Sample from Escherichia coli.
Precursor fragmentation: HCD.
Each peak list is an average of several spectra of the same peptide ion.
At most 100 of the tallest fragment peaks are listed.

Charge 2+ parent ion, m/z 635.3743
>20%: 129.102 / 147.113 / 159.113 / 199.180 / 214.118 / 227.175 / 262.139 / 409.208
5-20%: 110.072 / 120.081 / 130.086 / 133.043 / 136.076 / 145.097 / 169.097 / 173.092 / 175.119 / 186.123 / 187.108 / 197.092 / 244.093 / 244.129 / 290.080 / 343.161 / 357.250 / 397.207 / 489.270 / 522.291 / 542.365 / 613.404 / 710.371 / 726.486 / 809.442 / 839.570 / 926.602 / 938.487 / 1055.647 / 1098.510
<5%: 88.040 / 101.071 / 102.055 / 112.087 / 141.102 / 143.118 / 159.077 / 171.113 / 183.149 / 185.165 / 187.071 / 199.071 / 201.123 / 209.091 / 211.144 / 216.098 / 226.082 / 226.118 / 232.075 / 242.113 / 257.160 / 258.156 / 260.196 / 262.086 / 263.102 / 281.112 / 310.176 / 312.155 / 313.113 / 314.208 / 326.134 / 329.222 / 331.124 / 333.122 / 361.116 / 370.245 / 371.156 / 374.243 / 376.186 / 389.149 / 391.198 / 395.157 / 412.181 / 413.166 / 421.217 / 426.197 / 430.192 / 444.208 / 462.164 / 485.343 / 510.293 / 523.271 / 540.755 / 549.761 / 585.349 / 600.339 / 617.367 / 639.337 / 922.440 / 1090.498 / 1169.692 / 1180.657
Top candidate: VN[+0.9840]ESLLAGKPIK [confident, 99%]
Modified residues: deamidation on N2; Calculated mass: 1268.7340 Da; Matched intensity: 28%; Cleavages seen: 10 of 11; Source protein: Erythronate-4-phosphate dehydrogenase (pdxB, P05459); Species: Escherichia coli
Fragment assignments:
ion	m/z
y1+	147.113
y2+	260.196
y3+	357.250
y4+	485.343
y5+	542.365
y6+	613.404
y7+	726.486
y8+	839.570
y9+	926.602
y10+	1055.647
y1-H2O+	129.102
y1-NH3+	130.086
b2-H2O+	197.092
b3-H2O+	326.134
b4-H2O+	413.166
b6-H2O+	639.337
b7-H2O+	710.371
a2+	187.108
int(AGK)	257.160
int(SLL)	314.208
int(LAGK)	370.245
imm. E	102.055